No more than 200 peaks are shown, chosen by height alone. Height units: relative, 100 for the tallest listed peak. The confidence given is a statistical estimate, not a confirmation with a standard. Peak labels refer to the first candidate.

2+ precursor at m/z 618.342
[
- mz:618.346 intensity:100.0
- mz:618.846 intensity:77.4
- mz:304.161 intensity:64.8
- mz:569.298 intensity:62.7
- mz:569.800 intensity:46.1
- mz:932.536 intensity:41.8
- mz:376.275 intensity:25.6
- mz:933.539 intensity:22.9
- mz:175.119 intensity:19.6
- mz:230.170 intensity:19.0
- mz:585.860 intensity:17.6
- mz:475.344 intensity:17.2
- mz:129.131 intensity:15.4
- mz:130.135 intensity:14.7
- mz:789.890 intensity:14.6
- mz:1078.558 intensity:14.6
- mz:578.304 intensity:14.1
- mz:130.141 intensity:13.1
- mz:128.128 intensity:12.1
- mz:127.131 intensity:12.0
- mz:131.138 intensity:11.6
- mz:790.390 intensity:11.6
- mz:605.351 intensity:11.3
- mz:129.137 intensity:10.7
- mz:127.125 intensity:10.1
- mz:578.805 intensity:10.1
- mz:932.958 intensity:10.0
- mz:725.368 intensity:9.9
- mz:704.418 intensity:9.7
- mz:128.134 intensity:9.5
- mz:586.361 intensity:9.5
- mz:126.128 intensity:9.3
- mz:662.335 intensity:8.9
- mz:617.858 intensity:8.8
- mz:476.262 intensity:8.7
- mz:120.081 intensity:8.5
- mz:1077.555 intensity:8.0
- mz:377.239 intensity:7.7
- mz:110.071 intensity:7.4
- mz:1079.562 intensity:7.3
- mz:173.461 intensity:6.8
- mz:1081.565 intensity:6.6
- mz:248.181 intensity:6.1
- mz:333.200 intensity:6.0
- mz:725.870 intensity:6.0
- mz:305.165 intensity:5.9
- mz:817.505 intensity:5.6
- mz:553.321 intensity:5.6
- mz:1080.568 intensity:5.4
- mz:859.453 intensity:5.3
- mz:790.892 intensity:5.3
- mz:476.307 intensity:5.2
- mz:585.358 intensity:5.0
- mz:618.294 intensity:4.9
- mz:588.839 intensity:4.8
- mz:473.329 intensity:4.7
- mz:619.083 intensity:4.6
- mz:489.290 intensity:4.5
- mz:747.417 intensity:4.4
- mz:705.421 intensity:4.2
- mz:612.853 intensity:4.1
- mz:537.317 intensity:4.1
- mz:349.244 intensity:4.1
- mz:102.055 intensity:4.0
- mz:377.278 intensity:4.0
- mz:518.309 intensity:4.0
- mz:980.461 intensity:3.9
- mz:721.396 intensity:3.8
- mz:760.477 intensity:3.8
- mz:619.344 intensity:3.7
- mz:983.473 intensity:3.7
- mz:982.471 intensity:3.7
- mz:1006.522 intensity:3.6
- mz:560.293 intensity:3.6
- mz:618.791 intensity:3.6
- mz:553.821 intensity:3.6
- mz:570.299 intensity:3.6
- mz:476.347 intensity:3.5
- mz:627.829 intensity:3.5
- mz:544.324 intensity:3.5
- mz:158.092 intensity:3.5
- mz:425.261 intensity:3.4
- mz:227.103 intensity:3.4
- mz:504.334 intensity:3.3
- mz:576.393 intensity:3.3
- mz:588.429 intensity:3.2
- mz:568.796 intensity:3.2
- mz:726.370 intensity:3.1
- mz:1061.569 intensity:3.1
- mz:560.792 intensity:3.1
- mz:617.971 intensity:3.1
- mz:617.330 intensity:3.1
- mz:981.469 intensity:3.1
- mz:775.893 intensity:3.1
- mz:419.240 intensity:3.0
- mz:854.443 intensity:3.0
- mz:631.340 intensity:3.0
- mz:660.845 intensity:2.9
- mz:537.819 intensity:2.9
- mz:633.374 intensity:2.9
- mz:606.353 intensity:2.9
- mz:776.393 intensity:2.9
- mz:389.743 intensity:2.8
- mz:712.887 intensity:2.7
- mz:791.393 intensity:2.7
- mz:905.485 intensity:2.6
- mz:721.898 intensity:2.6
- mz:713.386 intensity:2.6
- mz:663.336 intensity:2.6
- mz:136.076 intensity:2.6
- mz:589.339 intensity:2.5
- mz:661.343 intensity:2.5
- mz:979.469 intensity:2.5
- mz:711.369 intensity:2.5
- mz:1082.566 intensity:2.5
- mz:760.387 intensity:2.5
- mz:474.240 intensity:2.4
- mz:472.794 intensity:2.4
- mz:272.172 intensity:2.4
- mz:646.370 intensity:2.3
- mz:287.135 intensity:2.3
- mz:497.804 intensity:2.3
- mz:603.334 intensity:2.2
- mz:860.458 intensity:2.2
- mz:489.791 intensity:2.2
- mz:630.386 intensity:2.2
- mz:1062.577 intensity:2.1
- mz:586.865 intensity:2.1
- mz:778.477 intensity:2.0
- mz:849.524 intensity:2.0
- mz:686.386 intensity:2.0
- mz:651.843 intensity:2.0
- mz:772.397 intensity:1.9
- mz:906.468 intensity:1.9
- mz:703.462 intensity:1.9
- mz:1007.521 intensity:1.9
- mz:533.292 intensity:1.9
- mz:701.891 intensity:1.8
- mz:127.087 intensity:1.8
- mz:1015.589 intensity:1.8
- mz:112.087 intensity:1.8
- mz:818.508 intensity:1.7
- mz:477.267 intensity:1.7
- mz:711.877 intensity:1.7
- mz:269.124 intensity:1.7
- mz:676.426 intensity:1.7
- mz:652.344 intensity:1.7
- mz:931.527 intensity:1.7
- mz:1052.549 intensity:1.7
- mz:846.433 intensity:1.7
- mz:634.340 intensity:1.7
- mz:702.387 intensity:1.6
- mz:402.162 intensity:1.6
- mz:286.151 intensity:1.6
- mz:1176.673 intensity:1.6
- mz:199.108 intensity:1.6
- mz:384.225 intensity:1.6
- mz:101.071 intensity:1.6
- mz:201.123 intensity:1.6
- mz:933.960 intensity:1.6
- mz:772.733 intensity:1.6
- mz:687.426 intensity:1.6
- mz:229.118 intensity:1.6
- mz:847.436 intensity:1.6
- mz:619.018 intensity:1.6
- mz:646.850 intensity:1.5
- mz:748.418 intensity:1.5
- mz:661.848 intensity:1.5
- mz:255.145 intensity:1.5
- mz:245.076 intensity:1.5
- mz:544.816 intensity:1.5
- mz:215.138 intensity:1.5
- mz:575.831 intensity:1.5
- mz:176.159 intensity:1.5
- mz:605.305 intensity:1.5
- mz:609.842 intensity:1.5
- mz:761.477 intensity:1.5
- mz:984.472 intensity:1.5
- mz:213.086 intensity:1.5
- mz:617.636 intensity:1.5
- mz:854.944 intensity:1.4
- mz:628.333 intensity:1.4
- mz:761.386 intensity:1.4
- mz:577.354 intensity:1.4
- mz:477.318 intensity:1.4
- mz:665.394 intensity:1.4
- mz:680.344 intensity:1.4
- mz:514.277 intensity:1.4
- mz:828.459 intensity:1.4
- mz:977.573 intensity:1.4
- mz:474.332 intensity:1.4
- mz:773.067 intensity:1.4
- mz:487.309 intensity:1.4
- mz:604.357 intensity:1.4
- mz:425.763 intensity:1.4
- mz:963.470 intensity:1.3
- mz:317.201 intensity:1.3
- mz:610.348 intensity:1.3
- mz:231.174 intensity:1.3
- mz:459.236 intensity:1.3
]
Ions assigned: y1 at 175.12 | y2 at 304.16 | y5 at 631.34 | y6 at 760.39 | y7 at 859.45 | b1 at 377.24 | b2 at 476.31 | b3 at 605.35 | b4 at 704.42 | b5 at 817.51 | b6 at 932.54 | b7 at 1061.57 | y1-17 at 158.09 | y2-18 at 286.15 | y2-17 at 287.14 | y3-17 at 402.16 | a1 at 349.24 | a3 at 577.35 | a4 at 676.43 | precursor^2+ at 618.35 | immonium E at 102.06 | immonium R-17 at 112.09 | immonium F at 120.08 | cleaved tag at 230.17 | reporter at 126.13 | reporter at 127.13 | reporter at 127.13 | reporter at 128.13 | reporter at 128.13 | reporter at 129.13 | reporter at 129.14 | reporter at 130.14 | reporter at 130.14 | reporter at 131.14 | cleaved tag 13C at 231.17 | y2 13C at 305.17 | b3 13C at 606.35 | precursor^2+ 13C at 618.85 | precursor^2+ 13C2 at 619.34 | b4 13C at 705.42 | y6 13C at 761.39 | b5 13C at 818.51 | y7 13C at 860.46 | b6 13C at 933.54 | b7 13C at 1062.58
Assignment: [TMT6plex]-FVEVLDER, probability 99%
Formula: C53[13C]4H91N12[15N]O17 | Theoretical neutral mass: 1234.6760 Da | Intensity explained: 46% | Bonds covered: 7 of 7 | Source protein: Small G protein signaling modulator 3 (SGSM3, Q96HU1) | Species: Homo sapiens

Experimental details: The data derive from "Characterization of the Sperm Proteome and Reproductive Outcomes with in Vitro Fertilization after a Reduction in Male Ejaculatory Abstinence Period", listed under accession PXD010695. The biological source of the sample is Homo sapiens. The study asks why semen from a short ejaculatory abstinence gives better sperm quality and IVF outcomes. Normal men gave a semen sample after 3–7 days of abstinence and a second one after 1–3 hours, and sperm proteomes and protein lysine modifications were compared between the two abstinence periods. Peptides were generated by digestion with trypsin. Acquired on Orbitrap Fusion with HCD.